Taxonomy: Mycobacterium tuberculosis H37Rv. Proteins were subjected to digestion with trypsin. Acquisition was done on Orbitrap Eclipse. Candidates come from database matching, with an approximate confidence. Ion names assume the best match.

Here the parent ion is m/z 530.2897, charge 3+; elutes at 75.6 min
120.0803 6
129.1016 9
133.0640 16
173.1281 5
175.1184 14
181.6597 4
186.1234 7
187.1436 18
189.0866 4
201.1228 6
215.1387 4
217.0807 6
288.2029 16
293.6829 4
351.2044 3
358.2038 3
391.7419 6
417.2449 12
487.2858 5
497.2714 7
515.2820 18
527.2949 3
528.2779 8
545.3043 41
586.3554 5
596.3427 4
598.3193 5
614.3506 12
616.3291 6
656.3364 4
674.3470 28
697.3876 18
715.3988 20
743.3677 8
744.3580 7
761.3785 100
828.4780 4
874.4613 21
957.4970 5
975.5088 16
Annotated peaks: 175.1184 = y1 +R; 288.2029 = y2 +L; 417.2449 = y3 +E; 545.3043 = y4 +Q; 674.3470 = y5 +E; 761.3785 = y6 +S; 874.4613 = y7 +L; 975.5088 = y8 +T; 186.1234 = b2 +GK; 515.2820 = b5 +ESI; 614.3506 = b6 +V; 715.3988 = b7 +T; 358.2038 = b7^2; 828.4780 = b8 +L; 527.2949 = y4-18; 528.2779 = y4-17; 656.3364 = y5-18; 743.3677 = y6-18; 744.3580 = y6-17; 957.4970 = y8-18; 497.2714 = b5-18; 596.3427 = b6-18; 697.3876 = b7-18; 487.2858 = a5; 586.3554 = a6; 173.1281 = internal-SI-28; 187.1436 = internal-TL-28; 189.0866 = internal-ES-28; 201.1228 = internal-SI; 215.1387 = internal-TL; 217.0807 = internal-ES
Putative IDs:
  GKESIVTLSEQELR (very high)
Mods: none | Monoisotopic mass: 1587.8468 Da | Mass error: +0.3 ppm | Share of listed intensity explained: 88% | Backbone bonds with an ion: 10 of 13 | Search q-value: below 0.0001 | Protein's organism: Mycobacterium tuberculosis | Order not shown by the fragments: G1-K2, E3-I5